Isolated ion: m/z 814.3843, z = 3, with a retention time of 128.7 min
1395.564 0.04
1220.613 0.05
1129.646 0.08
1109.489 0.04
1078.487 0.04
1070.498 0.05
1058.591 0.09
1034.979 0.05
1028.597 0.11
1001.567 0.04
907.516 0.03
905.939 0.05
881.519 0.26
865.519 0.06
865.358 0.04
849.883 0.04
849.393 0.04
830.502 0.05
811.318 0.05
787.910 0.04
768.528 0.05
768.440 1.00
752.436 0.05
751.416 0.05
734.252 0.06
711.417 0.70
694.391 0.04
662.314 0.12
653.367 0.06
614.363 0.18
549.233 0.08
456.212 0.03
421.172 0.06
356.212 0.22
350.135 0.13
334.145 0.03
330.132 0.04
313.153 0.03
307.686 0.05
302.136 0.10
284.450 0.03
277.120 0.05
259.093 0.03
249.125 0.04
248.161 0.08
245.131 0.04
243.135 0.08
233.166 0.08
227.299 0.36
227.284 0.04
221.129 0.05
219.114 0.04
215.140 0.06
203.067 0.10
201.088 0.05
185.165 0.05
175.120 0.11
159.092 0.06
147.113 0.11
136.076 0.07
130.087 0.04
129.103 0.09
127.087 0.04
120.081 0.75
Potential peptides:
- SDFAQLC[+45.9877]EDSGLTFIGPPASAIR - confident, 99%
Modified residues: methylthio (MMTS) blocking on C7 | Monoisotopic mass: 2440.1403 Da | Precursor mass error: -3.8 ppm | Explained intensity: 64% | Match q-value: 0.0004 | Residues whose order the peaks leave open: S1-D2, D9-L12, P18-I22
What each peak is:
ion	m/z
y_8	768.440
F immonium	120.081
y_7	711.417
y_9	881.519
y_7++	356.212
y_6	614.363
b_3	350.135
b_6	662.314
y_1	175.120
y_10	1028.597
b_2	203.067
y_11	1129.646
b_5	549.233
internal-LT	215.140
b_4	421.172
internal-TF-CO	221.129
b_7	811.318
y_15++	751.416
y_6++	307.686
internal-TF	249.125
b_13-H2O	1395.564
y_7-NH3	694.391
internal-FA	219.114

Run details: The biological source of the sample is Arabidopsis thaliana. Sample conditions: strain: Col-0; material: seedlings, 7-day-old; extract: streptavidin pull-down of biotinylated proteins, on-bead trypsin digest. The digesting enzyme was trypsin. Mass spectrometer: Orbitrap Exploris 480. Fragmentation method: HCD.